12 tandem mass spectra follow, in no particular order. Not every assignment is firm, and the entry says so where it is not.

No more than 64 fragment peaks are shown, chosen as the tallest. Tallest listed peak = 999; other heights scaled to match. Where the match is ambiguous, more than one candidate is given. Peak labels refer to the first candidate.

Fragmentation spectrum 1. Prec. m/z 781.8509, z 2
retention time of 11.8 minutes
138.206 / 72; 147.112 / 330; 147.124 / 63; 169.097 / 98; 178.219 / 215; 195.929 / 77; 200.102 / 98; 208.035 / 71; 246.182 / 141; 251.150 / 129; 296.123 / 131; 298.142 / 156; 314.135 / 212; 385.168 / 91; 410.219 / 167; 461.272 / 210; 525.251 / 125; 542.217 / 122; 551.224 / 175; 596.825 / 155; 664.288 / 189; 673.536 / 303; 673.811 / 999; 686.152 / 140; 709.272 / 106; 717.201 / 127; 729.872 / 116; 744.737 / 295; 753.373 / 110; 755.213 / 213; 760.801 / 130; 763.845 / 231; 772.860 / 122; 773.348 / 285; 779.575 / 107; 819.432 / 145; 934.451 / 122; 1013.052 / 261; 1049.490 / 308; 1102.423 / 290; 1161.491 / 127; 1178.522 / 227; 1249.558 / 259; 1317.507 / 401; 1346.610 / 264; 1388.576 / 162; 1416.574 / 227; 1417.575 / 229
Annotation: {"147.112": "y1+", "246.182": "y2+", "461.272": "y4+", "819.432": "y7+", "410.219": "y7++", "934.451": "y8+", "1049.490": "y9+", "525.251": "y9++", "1178.522": "y10+", "1249.558": "y11+", "1346.610": "y12+", "673.811": "y12++", "314.135": "b3+", "385.168": "b4+", "1102.423": "b10+", "1317.507": "b12+", "1416.574": "b13+", "1161.491": "y10-NH3+", "296.123": "b3-H2O+", "772.860": "prec-H2O++", "773.348": "prec-NH3++", "169.097": "int. PA", "1417.575": "b13+ 13C"}
Likeliest peptide: (+27.99)-STPAEDDSRDSQVK, fairly high, 85%; anything else, very low, 15%
Precursor mass error: +1.0 ppm
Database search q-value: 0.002
From protein: LIM domain and actin-binding protein 1 (LIMA1, Q9UHB6)
Neutral mass: 1561.687 Da

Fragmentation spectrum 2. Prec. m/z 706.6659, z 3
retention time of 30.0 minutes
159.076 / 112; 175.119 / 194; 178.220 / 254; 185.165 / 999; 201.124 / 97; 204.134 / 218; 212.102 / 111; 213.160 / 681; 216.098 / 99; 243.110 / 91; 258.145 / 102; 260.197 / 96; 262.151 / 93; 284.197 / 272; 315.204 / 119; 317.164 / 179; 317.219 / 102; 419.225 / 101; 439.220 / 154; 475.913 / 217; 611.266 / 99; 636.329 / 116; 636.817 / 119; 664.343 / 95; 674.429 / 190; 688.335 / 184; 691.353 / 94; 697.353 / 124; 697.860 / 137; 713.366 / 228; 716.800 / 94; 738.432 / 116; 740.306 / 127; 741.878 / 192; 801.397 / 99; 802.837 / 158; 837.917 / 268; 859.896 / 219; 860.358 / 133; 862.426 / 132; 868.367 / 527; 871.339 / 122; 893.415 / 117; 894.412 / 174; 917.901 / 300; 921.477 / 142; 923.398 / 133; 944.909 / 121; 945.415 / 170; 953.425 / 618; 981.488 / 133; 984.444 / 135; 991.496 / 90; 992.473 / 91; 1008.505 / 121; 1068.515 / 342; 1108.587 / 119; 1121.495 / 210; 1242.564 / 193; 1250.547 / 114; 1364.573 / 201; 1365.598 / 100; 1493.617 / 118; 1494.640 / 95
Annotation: {"439.220": "y3+", "611.266": "y4+", "740.306": "y5+", "871.339": "y6+", "984.444": "y7+", "1121.495": "y8+", "1250.547": "y9+", "1364.573": "y10+", "1493.617": "y11+", "868.367": "y13++", "917.901": "y14++", "953.425": "y15++", "213.160": "b2+", "284.197": "b3+", "258.145": "y2-H2O+", "802.837": "y12-NH3++", "944.909": "y15-NH3++", "185.165": "a2+", "243.110": "int. NQ", "945.415": "y15-NH3++ 13C"}
Likeliest peptide: VLAVNQENEHLMED(+57.02)YEK, medium, 70%; anything else, very low, 30%
Neutral mass: 2116.976 Da

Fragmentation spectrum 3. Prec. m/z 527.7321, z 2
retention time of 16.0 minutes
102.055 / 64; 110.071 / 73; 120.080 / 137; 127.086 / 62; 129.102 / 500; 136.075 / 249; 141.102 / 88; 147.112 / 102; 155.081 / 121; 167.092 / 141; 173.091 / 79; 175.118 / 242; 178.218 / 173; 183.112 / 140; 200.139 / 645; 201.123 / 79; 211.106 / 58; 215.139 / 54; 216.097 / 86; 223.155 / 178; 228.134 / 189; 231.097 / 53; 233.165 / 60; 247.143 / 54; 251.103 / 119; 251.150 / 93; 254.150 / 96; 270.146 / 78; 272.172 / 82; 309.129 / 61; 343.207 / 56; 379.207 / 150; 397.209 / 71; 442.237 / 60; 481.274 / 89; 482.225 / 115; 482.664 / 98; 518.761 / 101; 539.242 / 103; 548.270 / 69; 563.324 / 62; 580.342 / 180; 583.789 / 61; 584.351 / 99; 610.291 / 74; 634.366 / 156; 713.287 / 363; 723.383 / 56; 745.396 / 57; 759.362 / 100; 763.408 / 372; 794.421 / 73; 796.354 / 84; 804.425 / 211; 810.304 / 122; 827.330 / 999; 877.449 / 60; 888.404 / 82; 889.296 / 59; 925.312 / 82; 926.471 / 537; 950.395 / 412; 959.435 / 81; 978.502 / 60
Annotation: {"175.118": "y1+", "379.207": "y3+", "539.242": "y4+", "713.287": "y5+", "827.330": "y6+", "228.134": "b2+", "810.304": "y6-NH3+", "211.106": "b2-NH3+", "200.139": "a2+", "120.080": "F immonium"}
Likeliest peptide: NLNC(+71.04)C(+57.02)GFR, fairly high, 90%
Precursor mass error: +1.2 ppm
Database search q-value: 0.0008
From protein: Tetraspanin-13 (TSPAN13, O95857)
Neutral mass: 1053.450 Da

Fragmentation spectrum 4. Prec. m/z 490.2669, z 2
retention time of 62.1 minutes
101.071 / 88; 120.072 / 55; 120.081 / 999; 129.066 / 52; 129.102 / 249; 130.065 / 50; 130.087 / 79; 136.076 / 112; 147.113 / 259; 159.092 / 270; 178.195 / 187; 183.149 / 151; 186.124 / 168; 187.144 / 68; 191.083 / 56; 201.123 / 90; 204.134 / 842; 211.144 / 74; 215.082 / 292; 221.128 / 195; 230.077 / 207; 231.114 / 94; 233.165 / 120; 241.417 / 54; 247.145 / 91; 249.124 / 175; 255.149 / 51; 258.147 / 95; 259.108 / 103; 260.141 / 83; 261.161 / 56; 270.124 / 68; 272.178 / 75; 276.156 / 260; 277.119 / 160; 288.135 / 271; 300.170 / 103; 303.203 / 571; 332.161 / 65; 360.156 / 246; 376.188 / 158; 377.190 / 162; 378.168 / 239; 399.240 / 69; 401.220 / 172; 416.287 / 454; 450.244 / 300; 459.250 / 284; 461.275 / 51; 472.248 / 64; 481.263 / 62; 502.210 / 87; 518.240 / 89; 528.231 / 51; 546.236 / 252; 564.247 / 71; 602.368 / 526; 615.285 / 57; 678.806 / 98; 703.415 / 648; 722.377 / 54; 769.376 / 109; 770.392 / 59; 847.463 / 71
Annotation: {"147.113": "y1+", "204.134": "y2+", "303.203": "y3+", "416.287": "y4+", "602.368": "y5+", "703.415": "y6+", "277.119": "b2+", "378.168": "b3+", "564.247": "b4+", "129.102": "y1-H2O+", "130.087": "y1-NH3+", "186.124": "y2-H2O+", "259.108": "b2-H2O+", "360.156": "b3-H2O+", "546.236": "b4-H2O+", "249.124": "a2+", "481.263": "prec-H2O++", "260.141": "int. TW-CO", "270.124": "int. TW-H2O", "272.178": "int. WL-CO", "288.135": "int. TW", "300.170": "int. WL", "399.240": "int. WLV", "401.220": "int. TWL", "120.081": "F immonium", "159.092": "W immonium"}
Likeliest peptide: (+27.99)-TFTWLVGK, fairly high, 85%; anything else, very low, 15%
Precursor mass error: +1.8 ppm
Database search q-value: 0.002
From protein: Unconventional myosin-Ic (MYO1C, O00159)
Neutral mass: 978.519 Da

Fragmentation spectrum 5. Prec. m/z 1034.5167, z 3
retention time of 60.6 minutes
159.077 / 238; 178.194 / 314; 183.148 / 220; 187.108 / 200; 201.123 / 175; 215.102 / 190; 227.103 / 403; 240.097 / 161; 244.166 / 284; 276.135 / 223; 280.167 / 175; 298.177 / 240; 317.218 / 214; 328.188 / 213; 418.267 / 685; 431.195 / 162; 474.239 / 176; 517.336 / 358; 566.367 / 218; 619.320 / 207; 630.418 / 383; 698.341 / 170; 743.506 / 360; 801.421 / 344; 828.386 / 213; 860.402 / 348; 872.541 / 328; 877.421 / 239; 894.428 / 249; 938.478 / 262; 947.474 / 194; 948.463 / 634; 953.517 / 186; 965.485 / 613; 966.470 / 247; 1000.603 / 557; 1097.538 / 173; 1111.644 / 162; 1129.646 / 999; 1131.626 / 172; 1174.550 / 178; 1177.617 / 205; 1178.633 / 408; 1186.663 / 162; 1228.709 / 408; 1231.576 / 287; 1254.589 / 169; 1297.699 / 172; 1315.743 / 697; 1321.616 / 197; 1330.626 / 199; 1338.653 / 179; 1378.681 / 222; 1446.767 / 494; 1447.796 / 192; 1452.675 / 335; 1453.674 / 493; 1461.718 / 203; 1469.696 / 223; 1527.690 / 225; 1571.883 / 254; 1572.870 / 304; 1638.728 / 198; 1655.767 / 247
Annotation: {"317.218": "y3+", "418.267": "y4+", "517.336": "y5+", "630.418": "y6+", "743.506": "y7+", "872.541": "y8+", "1000.603": "y9+", "1129.646": "y10+", "1228.709": "y11+", "1315.743": "y12+", "1446.767": "y13+", "276.135": "b2+", "965.485": "b9+", "1338.653": "b12+", "1469.696": "b13+", "1655.767": "b14+", "828.386": "b14++", "201.123": "y4-NH3++", "1111.644": "y10-H2O+", "877.421": "b8-NH3+", "947.474": "b9-H2O+", "948.463": "b9-NH3+", "474.239": "b9-H2O++", "1174.550": "b11-NH3+", "1321.616": "b12-NH3+", "1452.675": "b13-NH3+", "1638.728": "b14-NH3+", "159.077": "int. TG", "187.108": "int. SV", "227.103": "int. PE", "619.320": "int. PIHAEA", "1453.674": "b13-NH3+ 13C"}
Likeliest peptide: QFAPIHAEAPEFME(+57.02)MSVEQEILVTGIK, medium, 70%; anything else, very low, 30%
Neutral mass: 3100.528 Da

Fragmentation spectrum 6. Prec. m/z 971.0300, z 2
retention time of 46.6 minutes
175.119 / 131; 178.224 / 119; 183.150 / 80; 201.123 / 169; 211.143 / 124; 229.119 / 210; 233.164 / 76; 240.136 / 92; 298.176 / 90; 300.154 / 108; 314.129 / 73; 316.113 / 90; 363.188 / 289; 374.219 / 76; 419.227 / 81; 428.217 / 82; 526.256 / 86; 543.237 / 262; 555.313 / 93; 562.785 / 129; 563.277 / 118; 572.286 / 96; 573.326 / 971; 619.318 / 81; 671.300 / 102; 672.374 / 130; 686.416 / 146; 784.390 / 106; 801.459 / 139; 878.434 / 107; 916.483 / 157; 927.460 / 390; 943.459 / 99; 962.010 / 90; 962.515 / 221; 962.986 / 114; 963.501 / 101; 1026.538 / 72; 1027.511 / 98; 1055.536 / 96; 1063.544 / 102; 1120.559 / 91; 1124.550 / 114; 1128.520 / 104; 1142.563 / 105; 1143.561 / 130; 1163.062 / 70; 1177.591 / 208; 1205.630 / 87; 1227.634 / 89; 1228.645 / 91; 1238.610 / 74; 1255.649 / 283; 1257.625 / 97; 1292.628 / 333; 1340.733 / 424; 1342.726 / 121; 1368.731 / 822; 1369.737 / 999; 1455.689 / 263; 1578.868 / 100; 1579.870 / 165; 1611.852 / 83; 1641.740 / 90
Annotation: {"363.188": "y3+", "573.326": "y5+", "686.416": "y6+", "543.237": "b4+", "671.300": "b5+", "784.390": "b6+", "1055.536": "b9+", "1142.563": "b10+", "1255.649": "b11+", "1368.731": "b12+", "1578.868": "b14+", "555.313": "y5-H2O+", "314.129": "b2-NH3+", "1124.550": "b10-H2O+", "562.785": "b10-H2O++", "563.277": "b10-NH3++", "1238.610": "b11-NH3+", "619.318": "b11-H2O++", "1340.733": "a12+", "962.515": "prec-NH3++", "298.176": "int. PLS", "1143.561": "b10+ 13C", "1369.737": "b12+ 13C", "1579.870": "b14+ 13C"}
Likeliest peptide: C(+57.02)R(+14.02)PDQLTGLSLLPLSEK, medium, 80%; C(+57.02)RPD(+14.02)QLTGLSLLPLSEK, very low, 10%
The doubt is over which residue is modified.
From protein: Plectin (PLEC, Q15149)
Neutral mass: 1940.045 Da

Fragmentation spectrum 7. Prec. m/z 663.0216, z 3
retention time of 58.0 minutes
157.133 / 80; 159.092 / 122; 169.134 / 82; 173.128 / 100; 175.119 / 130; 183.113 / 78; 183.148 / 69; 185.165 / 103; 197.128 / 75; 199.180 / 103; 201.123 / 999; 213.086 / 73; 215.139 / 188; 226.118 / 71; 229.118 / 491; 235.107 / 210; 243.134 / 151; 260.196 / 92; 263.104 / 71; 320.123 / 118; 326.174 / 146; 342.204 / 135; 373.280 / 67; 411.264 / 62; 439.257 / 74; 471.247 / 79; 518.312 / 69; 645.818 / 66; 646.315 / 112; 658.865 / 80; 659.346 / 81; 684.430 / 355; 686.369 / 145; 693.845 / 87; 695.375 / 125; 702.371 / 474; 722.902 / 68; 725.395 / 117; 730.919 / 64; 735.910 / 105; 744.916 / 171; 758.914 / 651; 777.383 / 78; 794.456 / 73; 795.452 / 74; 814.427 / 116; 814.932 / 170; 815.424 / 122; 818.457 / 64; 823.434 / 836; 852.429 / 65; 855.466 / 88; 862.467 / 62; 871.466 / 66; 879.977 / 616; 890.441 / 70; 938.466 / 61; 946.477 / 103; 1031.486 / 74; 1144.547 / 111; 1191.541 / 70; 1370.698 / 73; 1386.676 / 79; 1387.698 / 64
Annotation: {"260.196": "y2+", "373.280": "y3+", "702.371": "y11++", "758.914": "y12++", "823.434": "y13++", "879.977": "y14++", "229.118": "b2+", "342.204": "b3+", "471.247": "b4+", "814.427": "y13-H2O++", "871.466": "y14-NH3++", "201.123": "a2+", "215.139": "int. LE-CO", "243.134": "int. LE", "814.932": "y13-H2O++ 13C"}
Likeliest peptide: DLLELSC(+71.04)NELRQELLK, very low, 35%; anything else, medium, 65%
Neutral mass: 1986.043 Da

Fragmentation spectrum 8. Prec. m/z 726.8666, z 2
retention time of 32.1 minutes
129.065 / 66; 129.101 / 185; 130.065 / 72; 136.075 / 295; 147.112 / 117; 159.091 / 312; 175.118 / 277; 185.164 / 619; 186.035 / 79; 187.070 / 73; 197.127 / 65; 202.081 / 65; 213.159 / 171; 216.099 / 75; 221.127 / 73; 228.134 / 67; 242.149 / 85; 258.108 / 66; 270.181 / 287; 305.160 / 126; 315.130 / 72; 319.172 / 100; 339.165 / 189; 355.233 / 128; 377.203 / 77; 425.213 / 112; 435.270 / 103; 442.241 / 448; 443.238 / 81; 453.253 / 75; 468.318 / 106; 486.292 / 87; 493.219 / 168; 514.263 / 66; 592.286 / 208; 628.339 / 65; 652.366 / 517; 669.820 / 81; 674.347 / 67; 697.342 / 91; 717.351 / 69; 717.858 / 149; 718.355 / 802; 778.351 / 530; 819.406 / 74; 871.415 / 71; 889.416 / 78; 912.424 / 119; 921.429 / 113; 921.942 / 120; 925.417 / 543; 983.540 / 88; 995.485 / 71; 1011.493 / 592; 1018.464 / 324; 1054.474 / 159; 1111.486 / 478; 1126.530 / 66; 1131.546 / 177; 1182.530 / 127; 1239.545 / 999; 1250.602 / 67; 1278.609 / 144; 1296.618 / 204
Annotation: {"175.118": "y1+", "435.270": "y3+", "912.424": "y7+", "1011.493": "y8+", "1126.530": "y9+", "1296.618": "y11+", "442.241": "b4+", "628.339": "b6+", "889.416": "b8+", "1018.464": "b9+", "1131.546": "b10+", "1278.609": "b11+", "305.160": "y2-NH3+", "425.213": "b4-NH3+", "871.415": "b8-H2O+", "717.858": "prec-H2O++", "718.355": "prec-NH3++"}
Likeliest peptide: RGLDVSSC(+71.04)EIFR, medium, 75%; anything else, very low, 25%
Neutral mass: 1451.719 Da

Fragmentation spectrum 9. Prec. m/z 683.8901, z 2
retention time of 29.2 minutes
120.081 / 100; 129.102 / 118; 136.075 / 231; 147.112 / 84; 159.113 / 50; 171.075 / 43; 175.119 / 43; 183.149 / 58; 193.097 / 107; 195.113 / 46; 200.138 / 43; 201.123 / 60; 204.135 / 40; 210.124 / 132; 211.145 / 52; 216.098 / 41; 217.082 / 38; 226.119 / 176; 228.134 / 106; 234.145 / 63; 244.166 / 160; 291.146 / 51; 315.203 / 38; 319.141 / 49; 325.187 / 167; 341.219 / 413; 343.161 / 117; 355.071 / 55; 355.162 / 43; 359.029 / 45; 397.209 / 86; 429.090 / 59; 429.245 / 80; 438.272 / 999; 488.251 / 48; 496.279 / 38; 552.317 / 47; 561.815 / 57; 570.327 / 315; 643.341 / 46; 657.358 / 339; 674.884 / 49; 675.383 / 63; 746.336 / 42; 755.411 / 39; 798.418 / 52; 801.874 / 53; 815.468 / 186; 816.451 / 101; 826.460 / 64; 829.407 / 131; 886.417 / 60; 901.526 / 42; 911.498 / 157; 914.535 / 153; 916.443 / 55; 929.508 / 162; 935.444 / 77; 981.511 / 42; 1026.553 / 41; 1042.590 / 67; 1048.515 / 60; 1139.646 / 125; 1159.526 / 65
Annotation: {"175.119": "y1+", "815.468": "y7+", "929.508": "y8+", "1026.553": "y9+", "1139.646": "y10+", "570.327": "y10++", "228.134": "b2+", "341.219": "b3+", "438.272": "b4+", "552.317": "b5+", "911.498": "y8-H2O+", "561.815": "y10-NH3++", "210.124": "b2-H2O+", "200.138": "a2+", "674.884": "prec-H2O++", "675.383": "prec-NH3++", "183.149": "int. LP-CO", "201.123": "int. VT", "211.145": "int. LP", "325.187": "int. LPN"}
Likeliest peptide: NLLPNIE(+14.02)SPVTR, very low, 35%; anything else, medium, 65%
Neutral mass: 1365.766 Da

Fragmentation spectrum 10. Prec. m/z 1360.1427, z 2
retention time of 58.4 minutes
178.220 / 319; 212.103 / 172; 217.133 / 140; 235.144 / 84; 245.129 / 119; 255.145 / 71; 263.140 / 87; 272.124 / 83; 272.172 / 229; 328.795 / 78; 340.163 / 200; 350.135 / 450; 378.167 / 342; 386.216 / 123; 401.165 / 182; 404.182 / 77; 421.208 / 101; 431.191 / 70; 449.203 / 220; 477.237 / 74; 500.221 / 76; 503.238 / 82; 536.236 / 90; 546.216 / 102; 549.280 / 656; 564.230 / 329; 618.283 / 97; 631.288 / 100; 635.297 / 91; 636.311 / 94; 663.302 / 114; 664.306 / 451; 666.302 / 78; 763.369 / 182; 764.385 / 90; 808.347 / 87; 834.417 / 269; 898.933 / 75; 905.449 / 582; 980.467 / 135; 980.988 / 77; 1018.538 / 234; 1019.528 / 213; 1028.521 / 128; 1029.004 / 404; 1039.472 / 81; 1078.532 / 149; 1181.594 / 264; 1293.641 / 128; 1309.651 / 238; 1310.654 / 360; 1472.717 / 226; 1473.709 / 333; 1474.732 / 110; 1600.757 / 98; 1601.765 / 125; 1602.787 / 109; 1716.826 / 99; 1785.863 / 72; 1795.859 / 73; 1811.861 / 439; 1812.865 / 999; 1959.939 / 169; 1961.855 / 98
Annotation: {"272.172": "y2+", "386.216": "y3+", "549.280": "y4+", "664.306": "y5+", "763.369": "y6+", "834.417": "y7+", "905.449": "y8+", "1018.538": "y9+", "1181.594": "y10+", "1310.654": "y11+", "1473.709": "y12+", "1601.765": "y13+", "1812.865": "y15+", "1959.939": "y16+", "980.467": "y16++", "1029.004": "y17++", "1078.532": "y18++", "350.135": "b3+", "449.203": "b4+", "564.230": "b5+", "663.302": "b6+", "255.145": "y2-NH3+", "1795.859": "y15-NH3+", "431.191": "b4-H2O+", "546.216": "b5-H2O+", "421.208": "a4+", "536.236": "a5+", "212.103": "int. PN", "217.133": "int. PF-CO", "235.144": "int. YV-CO", "245.129": "int. PF", "263.140": "int. YV", "340.163": "int. PNQ", "378.167": "int. YVD", "477.237": "int. YVDV"}
Likeliest peptide: GEYVDVPFPNQYQ(+0.98)YIAAVDYNPR, low, 45%; GEYVDVPFPNQ(+0.98)YQYIAAVDYNPR, very low, 30%; GEYVDVPFPN(+0.98)QYQYIAAVDYNPR, very low, 20%
The doubt is over which residue is modified.
From protein: Adhesion G protein-coupled receptor L2 (ADGRL2, O95490)
Neutral mass: 2718.271 Da

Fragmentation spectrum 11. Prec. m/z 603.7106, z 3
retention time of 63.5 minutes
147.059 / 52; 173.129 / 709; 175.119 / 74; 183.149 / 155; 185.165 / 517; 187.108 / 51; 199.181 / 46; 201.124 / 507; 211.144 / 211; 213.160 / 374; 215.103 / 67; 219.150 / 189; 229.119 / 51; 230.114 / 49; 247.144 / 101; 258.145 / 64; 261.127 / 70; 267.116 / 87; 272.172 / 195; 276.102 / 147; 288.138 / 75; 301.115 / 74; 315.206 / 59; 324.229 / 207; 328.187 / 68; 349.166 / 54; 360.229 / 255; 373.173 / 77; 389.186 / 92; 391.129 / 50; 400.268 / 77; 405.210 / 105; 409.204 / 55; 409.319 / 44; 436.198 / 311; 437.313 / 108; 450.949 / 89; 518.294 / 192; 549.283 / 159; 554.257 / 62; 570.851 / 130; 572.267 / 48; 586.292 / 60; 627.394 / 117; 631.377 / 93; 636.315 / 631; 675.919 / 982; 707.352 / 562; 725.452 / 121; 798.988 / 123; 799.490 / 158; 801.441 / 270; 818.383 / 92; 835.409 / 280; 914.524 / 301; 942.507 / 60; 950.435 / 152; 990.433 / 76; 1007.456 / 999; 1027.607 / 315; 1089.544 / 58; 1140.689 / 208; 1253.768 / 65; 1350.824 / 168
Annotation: {"175.119": "y1+", "272.172": "y2+", "400.268": "y3+", "627.394": "y5+", "801.441": "y6+", "914.524": "y7+", "1027.607": "y8+", "1140.689": "y9+", "570.851": "y9++", "1253.768": "y10+", "1350.824": "y11+", "675.919": "y11++", "725.452": "y12++", "798.988": "y13++", "213.160": "b2+", "360.229": "b3+", "185.165": "a2+", "324.229": "int. PLL", "437.313": "int. PLLL", "799.490": "y13++ 13C"}
Likeliest peptide: LVFVPLLLLC(+71.04)NIKPR, medium, 75%; anything else, very low, 25%
Neutral mass: 1808.110 Da

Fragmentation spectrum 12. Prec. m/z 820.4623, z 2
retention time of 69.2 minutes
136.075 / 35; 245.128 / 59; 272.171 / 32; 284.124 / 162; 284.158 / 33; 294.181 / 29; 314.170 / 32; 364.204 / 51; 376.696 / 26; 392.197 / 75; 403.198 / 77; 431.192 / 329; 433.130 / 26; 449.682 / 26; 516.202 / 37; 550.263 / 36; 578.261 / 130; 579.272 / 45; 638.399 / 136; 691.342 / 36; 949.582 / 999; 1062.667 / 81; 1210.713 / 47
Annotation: {"272.171": "y2+", "638.399": "y6+", "949.582": "y9+", "1062.667": "y10+", "284.124": "b3+", "431.192": "b4+", "578.261": "b5+", "691.342": "b6+", "403.198": "a4+", "550.263": "a5+", "245.128": "int. PF", "392.197": "int. PFF"}
Likeliest peptide: (+27.99)-SAPFFIPTIPGLVPR, low, 40%; anything else, low, 60%
Neutral mass: 1638.910 Da

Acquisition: Species: Homo sapiens. The digest was prepared with trypsin. The measurements used Orbitrap Fusion Lumos as the mass spectrometer and HCD for fragmentation.